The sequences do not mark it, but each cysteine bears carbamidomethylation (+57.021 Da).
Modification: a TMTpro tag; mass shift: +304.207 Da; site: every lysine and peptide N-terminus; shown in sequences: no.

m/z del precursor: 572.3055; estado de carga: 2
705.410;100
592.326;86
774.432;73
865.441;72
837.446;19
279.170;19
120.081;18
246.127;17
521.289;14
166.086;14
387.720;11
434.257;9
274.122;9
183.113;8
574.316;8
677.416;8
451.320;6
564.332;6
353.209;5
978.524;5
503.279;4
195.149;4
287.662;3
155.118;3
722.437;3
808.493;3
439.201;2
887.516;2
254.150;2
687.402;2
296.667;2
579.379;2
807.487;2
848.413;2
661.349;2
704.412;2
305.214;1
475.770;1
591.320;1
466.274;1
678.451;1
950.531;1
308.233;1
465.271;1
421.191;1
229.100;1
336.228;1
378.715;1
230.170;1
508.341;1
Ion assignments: imm(F) at 120.081; y1 at 166.086; int LC-28 at 246.127; int LC at 274.122; y2 at 279.170; whole tag at 305.214; y3-18 at 421.191; b1 at 434.257; y3 at 439.201; b2-18 at 503.279; b2 at 521.289; a3 at 564.332; b3-18 at 574.316; b3 at 592.326; a4 at 677.416; b4-18 at 687.402; b4 at 705.410; a5 at 837.446; b5 at 865.441; a6 at 950.531; b6 at 978.524
Assignment: ESALCLF
Confidence: 50%
Alternatives: ESALCIF (50%)
I/L variants: identical fragment masses.

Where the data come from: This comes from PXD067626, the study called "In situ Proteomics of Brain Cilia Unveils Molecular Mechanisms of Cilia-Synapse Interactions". The sample derives from Mus musculus. Sample conditions: extract: streptavidin-enriched biotinylated proteins; fraction: fraction 5. The digestion used trypsin. How were the ions fragmented? By HCD.